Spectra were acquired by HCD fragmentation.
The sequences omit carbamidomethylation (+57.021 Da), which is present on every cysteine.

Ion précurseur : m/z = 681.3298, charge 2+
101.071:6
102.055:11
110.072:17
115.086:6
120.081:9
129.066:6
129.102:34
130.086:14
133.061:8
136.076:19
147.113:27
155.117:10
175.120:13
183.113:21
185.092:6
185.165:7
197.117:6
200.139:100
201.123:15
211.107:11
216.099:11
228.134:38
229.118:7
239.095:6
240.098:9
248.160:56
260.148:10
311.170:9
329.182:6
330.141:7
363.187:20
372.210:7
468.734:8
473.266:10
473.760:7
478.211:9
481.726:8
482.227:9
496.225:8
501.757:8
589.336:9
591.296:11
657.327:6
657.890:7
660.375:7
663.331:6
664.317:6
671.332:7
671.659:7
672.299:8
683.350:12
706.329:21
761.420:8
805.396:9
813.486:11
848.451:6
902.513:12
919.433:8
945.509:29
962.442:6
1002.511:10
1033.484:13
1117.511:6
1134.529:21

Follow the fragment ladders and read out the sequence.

Precursor m/z = 681.3298, charge = 2+, neutral mass = 1360.645 Da.

The y-ion series, read from the C-terminus, with a start of 19.018 (water plus a proton):
y1 147.113: +128.095 = K
y2 248.160: +101.047 = T
y3 363.187: +115.027 = perhaps D
y4 478.211: +115.024 = D
y5 591.296: +113.085 = L/I
y6 706.329: +115.033 = D
y7 805.396: +99.067 = V
y8 919.433: +114.037 = N
y9 1033.484: +114.051 = N
y10 1134.529: +101.045 = T
Whole peptide (MH+) minus the last y ion: 227.12 = maybe A + R, or L/I + N, or Q + V; order not shown

The b ions, taken from the N-terminus, build up from a proton (1.007):
b2 228.134: +227.127 = maybe A + R, or L/I + N, or Q + V; order not shown
b3 329.182: +101.048 = T

From these steps alone: [227.127]TNNVDLD[115.027]TK. I and L are not distinguished.

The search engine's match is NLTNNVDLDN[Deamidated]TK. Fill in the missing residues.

227.127 = NL (calculated 227.127)
115.027 = N[Deamidated] (calculated 115.027)
Its calculated mass is 1360.647 Da, and the precursor gives 1360.645.

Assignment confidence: 99%
Assigned peaks: y1-H2O+ at 129.102 | y1-NH3+ at 130.086 | y1+ at 147.113 | a2+ at 200.139 | int DL-CO at 201.123 | b2-NH3+ at 211.107 | int TN at 216.099 | b2+ at 228.134 | int DL at 229.118 | y2+ at 248.160 | b3-H2O+ at 311.170 | b3+ at 329.182 | int TNN at 330.141 | y3+ at 363.187 | y4+ at 478.211 | y5+ at 591.296 | y6+ at 706.329 | y7+ at 805.396 | y8+ at 919.433 | y9+ at 1033.484 | y10-NH3+ at 1117.511 | y10+ at 1134.529